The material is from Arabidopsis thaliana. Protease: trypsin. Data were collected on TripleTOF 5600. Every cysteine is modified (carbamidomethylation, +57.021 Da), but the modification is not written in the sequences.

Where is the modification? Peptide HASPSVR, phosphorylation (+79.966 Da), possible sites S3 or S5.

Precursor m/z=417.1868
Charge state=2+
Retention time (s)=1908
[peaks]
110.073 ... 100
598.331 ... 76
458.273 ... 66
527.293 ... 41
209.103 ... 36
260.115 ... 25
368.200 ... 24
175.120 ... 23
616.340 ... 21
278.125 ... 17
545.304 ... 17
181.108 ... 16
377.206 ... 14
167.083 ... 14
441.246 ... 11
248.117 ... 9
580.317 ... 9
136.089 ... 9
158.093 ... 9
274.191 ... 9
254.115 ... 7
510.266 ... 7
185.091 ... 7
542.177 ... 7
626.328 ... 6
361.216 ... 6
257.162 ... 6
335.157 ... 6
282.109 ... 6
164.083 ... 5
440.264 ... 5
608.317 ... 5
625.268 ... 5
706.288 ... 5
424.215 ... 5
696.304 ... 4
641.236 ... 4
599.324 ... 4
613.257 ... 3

ion(s): y3 at 361.216 and y4 at 458.273 | fits: S3 | does not fit: S5. The modified site is S3, giving HAS[+79.9663]PSVR.

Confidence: 0.99
Peak labels: 110.073 imm(H) | 158.093 y1-NH3 | 167.083 int. PS-H2O | 175.120 y1 | 181.108 a2 | 185.091 int. PS | 209.103 b2 | 257.162 y2-NH3 | 274.191 y2 | 278.125 b3-H3PO4 | 361.216 y3 | 368.200 precursor-H3PO4^2 | 440.264 y4-H2O | 441.246 y4-NH3 | 458.273 y4 | 527.293 y5-H3PO4 | 542.177 b5-H2O | 598.331 y6-H3PO4 | 625.268 y5 | 641.236 b6-H2O | 696.304 y6